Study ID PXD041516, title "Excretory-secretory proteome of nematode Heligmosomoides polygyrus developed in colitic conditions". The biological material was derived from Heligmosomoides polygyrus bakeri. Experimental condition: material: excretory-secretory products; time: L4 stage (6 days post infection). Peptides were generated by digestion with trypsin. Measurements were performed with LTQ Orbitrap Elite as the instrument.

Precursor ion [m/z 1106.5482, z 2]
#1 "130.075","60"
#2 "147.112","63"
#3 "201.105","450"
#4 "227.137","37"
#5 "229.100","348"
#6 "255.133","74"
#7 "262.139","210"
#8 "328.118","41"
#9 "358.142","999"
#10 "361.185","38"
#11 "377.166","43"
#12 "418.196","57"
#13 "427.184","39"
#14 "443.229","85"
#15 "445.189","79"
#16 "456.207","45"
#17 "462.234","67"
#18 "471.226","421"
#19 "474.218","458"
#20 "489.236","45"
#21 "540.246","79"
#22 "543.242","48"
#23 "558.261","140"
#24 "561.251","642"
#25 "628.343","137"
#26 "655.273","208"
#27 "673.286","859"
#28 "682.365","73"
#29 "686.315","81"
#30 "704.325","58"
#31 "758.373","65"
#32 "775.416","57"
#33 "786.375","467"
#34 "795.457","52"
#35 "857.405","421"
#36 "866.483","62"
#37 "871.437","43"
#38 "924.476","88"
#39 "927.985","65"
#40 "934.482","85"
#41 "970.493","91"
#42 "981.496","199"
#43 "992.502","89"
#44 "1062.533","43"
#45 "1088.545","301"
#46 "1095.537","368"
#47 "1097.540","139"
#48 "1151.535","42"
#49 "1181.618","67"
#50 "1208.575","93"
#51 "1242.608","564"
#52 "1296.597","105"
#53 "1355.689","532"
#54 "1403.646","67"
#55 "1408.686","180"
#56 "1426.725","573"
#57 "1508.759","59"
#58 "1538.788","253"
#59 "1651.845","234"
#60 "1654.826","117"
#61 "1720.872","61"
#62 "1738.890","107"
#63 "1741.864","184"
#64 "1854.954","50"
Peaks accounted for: y(1) at 147.112, y(2) at 262.139, y(3) at 377.166, y(4) at 474.218, y(5) at 561.251, y(8) at 924.476, y(9) at 981.496, y(10) at 1095.537, y(11) at 1242.608, y(12) at 1355.689, y(13) at 1426.725, y(15) at 1654.826, y(16) at 1741.864, y(16)++ at 871.437, y(17) at 1854.954, y(17)++ at 927.985, y(18)++ at 992.502, b(2) at 229.100, b(3) at 358.142, b(4) at 471.226, b(5) at 558.261, b(6) at 673.286, b(7) at 786.375, b(8) at 857.405, b(9) at 970.493, b(15) at 1651.845, b(16) at 1738.890, y(4)-H2O at 456.207, y(5)-H2O at 543.242, b(5)-H2O at 540.246, b(6)-H2O at 655.273, b(16)-H2O at 1720.872, a(2) at 201.105, a(4) at 443.229, a(7) at 758.373, precursor-H2O++ at 1097.540, int. ELSD at 445.189
Candidate peptides:
1. (+26)-AMELSDLALFNGHLISPDDK | 90%
Modifications: an acetaldehyde adduct on the N-terminus | Error: -2.9 ppm | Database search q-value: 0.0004 | Protein match: Apyrase-3 (apy-3, G4WZX9) | Precursor neutral mass: 2211.082 Da